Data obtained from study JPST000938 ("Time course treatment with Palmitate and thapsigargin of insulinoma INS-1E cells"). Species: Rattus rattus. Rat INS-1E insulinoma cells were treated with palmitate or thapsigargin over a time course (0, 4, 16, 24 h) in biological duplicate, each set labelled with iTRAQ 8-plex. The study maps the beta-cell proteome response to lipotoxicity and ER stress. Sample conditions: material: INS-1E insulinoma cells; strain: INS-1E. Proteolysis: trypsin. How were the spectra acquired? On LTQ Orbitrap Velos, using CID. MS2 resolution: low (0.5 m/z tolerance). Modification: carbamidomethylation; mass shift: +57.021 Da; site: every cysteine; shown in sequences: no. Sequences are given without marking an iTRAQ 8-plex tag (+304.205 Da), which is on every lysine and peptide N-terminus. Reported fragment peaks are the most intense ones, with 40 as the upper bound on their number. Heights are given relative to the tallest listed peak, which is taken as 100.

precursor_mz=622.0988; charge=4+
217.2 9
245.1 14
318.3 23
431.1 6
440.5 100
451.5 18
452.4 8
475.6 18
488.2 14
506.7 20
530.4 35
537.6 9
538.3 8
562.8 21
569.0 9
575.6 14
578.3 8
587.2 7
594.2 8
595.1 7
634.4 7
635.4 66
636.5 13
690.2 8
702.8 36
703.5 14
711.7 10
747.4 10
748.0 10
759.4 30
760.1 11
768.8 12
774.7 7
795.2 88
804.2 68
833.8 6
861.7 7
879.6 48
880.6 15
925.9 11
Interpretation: TTELATADPFALAPFPSK
Confidence: high, 99%
Elemental formula: C101[13C]14H181N25[15N]2O33
Monoisotopic mass: 2484.3726 Da
Mass error: -2.6 ppm
Backbone bonds with an ion: 8 of 17
Neutral mass: 2484.366 Da
Annotation: y1 +K 451.5; y2 +S 538.3; y3 +P 635.4; y3(2+) 318.3; y5 +PF 879.6; y5(2+) 440.5; y10(2+) 690.2; y11(2+) +D 747.4; y13(2+) +TA 833.8; b12(2+) 768.8; b13(2+) +A 804.2; y5-18 861.7; b9-18(2+) 594.2; b11-18(2+) 702.8; b13-18(2+) 795.2; y15(2+) or b15(2+) 925.9; y5 isotope 880.6